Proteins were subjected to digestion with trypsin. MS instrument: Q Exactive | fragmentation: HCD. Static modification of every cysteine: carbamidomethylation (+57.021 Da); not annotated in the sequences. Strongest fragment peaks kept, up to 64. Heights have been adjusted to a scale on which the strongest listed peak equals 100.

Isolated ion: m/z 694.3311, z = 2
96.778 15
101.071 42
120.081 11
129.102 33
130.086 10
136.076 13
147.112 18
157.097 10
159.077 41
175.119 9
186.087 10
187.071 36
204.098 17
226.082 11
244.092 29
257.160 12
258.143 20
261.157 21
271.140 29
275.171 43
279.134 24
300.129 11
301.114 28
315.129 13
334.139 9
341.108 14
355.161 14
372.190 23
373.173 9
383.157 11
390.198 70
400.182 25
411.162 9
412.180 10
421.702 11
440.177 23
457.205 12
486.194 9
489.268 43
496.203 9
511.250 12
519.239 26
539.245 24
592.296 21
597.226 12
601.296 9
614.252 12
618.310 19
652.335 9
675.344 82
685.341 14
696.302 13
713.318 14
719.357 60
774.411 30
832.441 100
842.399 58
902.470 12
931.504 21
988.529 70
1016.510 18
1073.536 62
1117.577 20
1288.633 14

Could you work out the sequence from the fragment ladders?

Precursor: m/z 694.3311; charge: 2+; neutral mass: 1386.648 Da.

Start at 19.018 (water plus a proton) and follow the y series from the C-terminus:
y1 147.112: +128.094 = K
y2 275.171: +128.059 = Q
y3 390.198: +115.027 = D
y4 489.268: +99.070 = V
y5 675.344: +186.076 = W
y6 774.411: +99.067 = V
y7 902.470: +128.059 = Q
y8 1016.510: +114.040 = N
y9 1073.536: +57.026 = G
Delta mass, final y ion to intact peptide (MH+): 314.12 = a gap consistent with Q + W

The b-ion series, read from the N-terminus, with a start of 1.007 (one proton):
b? 187.071: +186.064 = a gap consistent with W, or A + D, or E + G
b? 315.129: +128.058 = Q
b? 486.194: +171.065 = a gap consistent with G + N
b? 614.252: +128.058 = Q
b? 713.318: +99.066 = V

These steps get as far as [186.064 Da]QGNQVWVDQK, leaving the gaps open.

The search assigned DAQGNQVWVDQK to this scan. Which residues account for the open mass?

The gap of 186.064 is DA, calculated 186.064.
Its calculated mass is 1386.653 Da, and the precursor gives 1386.648.

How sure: 0.99
Peak identities:
m/z 101.071: imm(Q)
m/z 129.102: y1-H2O
m/z 130.086: y1-NH3
m/z 147.112: y1
m/z 159.077: a2
m/z 186.087: int. QG
m/z 187.071: b2
m/z 244.092: int. DQ
m/z 257.160: y2-H2O
m/z 258.143: y2-NH3
m/z 275.171: y2
m/z 300.129: int. QGN
m/z 315.129: b3
m/z 372.190: y3-H2O
m/z 373.173: y3-NH3
m/z 390.198: y3
m/z 486.194: b5
m/z 489.268: y4
m/z 592.296: y10-H2O++
m/z 597.226: b6-NH3
m/z 601.296: y10++
m/z 614.252: b6
m/z 675.344: y5
m/z 713.318: b7
m/z 774.411: y6
m/z 902.470: y7
m/z 1016.510: y8
m/z 1073.536: y9